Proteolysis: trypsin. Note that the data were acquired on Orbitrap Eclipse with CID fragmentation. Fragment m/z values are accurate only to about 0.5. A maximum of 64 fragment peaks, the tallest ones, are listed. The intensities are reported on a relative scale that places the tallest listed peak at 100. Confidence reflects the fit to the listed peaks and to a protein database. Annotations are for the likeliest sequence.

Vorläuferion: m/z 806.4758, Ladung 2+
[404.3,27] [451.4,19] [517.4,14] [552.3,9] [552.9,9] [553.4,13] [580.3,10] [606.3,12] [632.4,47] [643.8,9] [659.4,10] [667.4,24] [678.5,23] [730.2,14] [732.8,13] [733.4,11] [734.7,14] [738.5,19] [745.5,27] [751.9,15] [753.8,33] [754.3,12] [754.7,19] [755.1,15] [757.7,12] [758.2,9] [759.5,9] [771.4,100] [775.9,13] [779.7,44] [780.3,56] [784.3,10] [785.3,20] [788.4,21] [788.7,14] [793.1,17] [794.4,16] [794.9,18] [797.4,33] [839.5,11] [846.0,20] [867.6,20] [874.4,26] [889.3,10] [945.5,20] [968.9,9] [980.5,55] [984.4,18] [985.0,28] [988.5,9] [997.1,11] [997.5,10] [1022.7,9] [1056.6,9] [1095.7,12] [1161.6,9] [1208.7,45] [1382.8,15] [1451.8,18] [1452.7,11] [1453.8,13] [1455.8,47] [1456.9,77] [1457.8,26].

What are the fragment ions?
451.4 (y1 +K[TMTpro]); 580.3 (y2 +E); 667.4 (y3 +S); 738.5 (y4 +A); 867.6 (y5 +E); 980.5 (y6 +I); 1095.7 (y7 +D); 1208.7 (y8 +L); 404.3 (b1 +[TMTpro]-V); 517.4 (b2 +L); 632.4 (b3 +D); 745.5 (b4 +I); 874.4 (b5 +E); 945.5 (b6 +A); 1161.6 (b8 +SE); 797.4 (parent-H2O^2)

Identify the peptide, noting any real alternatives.
#1 [TMTpro]-VLDIEASEK[TMTpro] (0.99)

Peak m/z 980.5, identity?
m/z 980.5 = y6; the last 6 residues (IEASEK), charge 1+.

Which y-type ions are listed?
y1, y2, y3, y4, y5, y6, y7 and y8.

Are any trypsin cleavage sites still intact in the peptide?
It has none.